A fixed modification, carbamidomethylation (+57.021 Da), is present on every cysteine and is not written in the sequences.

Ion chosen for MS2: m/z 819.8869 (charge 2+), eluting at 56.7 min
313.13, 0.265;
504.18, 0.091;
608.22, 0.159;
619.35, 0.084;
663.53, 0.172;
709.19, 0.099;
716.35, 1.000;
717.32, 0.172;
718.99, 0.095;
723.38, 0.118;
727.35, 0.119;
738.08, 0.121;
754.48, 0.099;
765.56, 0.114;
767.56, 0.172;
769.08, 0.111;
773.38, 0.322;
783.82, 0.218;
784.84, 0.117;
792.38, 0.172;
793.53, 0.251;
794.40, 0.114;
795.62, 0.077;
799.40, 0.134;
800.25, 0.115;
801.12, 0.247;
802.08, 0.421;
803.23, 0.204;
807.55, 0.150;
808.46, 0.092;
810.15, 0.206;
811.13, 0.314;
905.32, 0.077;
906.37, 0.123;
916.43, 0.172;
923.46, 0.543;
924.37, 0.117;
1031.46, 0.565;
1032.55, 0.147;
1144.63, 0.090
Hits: {"AMEYIDVTPDVETR": "99%"}
Mods: none | Formula: C70H111N17O26S | Precursor mass error: -0.9 ppm | Bond coverage: 7 of 13 | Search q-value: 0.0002 | Observed mass: 1637.759 Da
Fragment assignments:
* 504.18 = y4
* 608.22 = b5
* 619.35 = y5
* 716.35 = y6
* 717.32 = y6+i
* 718.99 = y12(2+)
* 723.38 = b6
* 799.40 = y7-H2O
* 811.13 = precursor-H2O(2+)
* 905.32 = b8-H2O
* 916.43 = y8
* 923.46 = b8
* 924.37 = b8+i
* 1031.46 = y9
* 1032.55 = y9+i
* 1144.63 = y10

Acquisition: Proteolysis was carried out with trypsin. Acquired with CID fragmentation. The fragment scans are low resolution (about ±0.5 m/z).